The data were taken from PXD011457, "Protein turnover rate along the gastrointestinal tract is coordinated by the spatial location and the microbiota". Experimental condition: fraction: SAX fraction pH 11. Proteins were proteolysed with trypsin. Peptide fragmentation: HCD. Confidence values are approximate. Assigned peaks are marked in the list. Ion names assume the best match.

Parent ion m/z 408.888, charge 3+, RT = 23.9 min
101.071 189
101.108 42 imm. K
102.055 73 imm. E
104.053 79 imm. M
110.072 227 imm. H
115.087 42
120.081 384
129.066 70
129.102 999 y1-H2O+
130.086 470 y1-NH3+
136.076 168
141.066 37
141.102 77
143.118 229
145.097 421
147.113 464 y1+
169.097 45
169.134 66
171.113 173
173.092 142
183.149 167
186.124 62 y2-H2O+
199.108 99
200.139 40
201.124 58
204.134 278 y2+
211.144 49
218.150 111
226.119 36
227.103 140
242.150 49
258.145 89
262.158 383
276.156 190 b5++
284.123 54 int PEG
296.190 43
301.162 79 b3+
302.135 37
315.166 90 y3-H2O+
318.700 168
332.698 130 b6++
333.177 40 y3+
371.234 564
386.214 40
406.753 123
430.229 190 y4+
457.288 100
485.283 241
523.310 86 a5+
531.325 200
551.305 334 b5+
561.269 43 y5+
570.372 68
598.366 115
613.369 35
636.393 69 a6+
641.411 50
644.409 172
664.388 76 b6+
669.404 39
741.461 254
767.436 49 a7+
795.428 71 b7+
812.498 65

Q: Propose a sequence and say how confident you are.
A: GSRLHLMPEGK - near certain, 99%

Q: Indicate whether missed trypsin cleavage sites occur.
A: The enzyme failed to cut after R3, giving a count of 1.

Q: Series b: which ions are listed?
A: b3, b5, b6 and b7.

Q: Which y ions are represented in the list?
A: y1, y2, y3, y4 and y5.

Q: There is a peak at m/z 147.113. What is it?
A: Peak m/z 147.113 -> y1+: the last residue (K), charge 1+.